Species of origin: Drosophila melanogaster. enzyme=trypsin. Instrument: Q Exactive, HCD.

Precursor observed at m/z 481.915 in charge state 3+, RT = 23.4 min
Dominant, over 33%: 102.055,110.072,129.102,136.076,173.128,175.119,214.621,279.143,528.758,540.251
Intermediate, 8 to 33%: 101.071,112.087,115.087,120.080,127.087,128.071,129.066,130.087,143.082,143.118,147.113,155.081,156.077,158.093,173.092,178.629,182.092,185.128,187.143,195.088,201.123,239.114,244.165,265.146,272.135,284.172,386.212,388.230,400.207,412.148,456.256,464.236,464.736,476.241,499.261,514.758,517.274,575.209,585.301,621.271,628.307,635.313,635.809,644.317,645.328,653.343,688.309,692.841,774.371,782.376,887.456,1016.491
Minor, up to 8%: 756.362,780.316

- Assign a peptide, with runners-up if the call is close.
  RRDEIEQEVNR (prob. 0.99)

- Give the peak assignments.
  {"175.119": "y1", "214.621": "b3 2+", "540.251": "b4-NH3", "102.055": "immonium E", "528.758": "b8 2+", "279.143": "b4 2+", "645.328": "y5", "476.241": "precursor-NH3 3+", "400.207": "b6 2+", "101.071": "immonium Q", "388.230": "y3", "635.809": "y10-NH3 2+", "628.307": "y5-NH3", "774.371": "y6", "653.343": "b5-NH3", "517.274": "y4", "635.313": "b10 2+", "112.087": "immonium R-NH3", "1016.491": "y8", "644.317": "y10 2+", "887.456": "y7", "272.135": "y2-NH3", "464.736": "b7 2+ isotope", "782.376": "b6-NH3", "499.261": "y4-H2O", "464.236": "b7 2+", "158.093": "y1-NH3", "756.362": "y6-H2O"}

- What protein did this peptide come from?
  Arginine and glutamate-rich protein 1 (Arglu1, Q9VL63), residues 165 to 175; it is shared, with other genes numbering 1.

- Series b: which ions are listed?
  b3, b4, b6, b7, b8 and b10.